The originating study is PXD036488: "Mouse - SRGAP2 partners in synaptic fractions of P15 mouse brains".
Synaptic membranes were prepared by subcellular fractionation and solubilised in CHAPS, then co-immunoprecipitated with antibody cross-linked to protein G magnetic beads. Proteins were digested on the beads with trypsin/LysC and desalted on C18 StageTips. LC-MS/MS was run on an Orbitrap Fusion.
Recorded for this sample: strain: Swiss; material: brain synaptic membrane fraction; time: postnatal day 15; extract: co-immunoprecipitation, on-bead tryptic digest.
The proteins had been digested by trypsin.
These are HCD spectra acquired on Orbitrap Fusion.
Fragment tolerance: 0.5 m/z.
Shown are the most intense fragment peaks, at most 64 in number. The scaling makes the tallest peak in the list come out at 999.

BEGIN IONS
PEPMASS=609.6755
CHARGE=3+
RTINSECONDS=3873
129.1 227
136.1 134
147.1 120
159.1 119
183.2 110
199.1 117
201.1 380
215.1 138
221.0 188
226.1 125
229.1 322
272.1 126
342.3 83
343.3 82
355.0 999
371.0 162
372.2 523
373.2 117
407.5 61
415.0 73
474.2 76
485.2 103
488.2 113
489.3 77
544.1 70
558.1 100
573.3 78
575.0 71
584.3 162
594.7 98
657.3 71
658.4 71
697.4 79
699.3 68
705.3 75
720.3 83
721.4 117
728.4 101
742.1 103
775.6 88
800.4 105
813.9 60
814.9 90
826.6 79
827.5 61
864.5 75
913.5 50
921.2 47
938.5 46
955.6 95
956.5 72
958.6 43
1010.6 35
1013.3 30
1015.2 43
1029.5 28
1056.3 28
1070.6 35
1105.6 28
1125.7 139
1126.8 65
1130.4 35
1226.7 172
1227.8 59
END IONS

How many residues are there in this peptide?
Residue count: 17.

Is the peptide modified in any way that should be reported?
The answer is no.

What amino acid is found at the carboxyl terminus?
K = lysine.

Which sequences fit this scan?
#1 VEGSDITGIEEIVIPKK (confident, 99%)

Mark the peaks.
{"y1+": 147.1, "y3+": 372.2, "y4+": 485.2, "y5+": 584.3, "y6+": 697.4, "y7+": 826.6, "y8+": 955.6, "y10+": 1125.7, "y11+": 1226.7, "y15++": 800.4, "y16++": 864.5, "b2+": 229.1, "b5+": 488.2, "b11+": 1130.4, "y1-H2O+": 129.1, "y8-NH3+": 938.5, "b8-H2O++": 371.0, "a2+": 201.1, "y8+ M+1": 956.5, "y10+ M+1": 1126.8, "y11+ M+1": 1227.8}

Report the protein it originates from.
Small ribosomal subunit protein mS39 (Ptcd3, Q14C51), residues 47 to 63.

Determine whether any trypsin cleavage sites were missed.
1 found, after K16.

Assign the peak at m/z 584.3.
The ion y5+ gives the peak at m/z 584.3; it corresponds to the last 5 residues (VIPKK), charge 1+.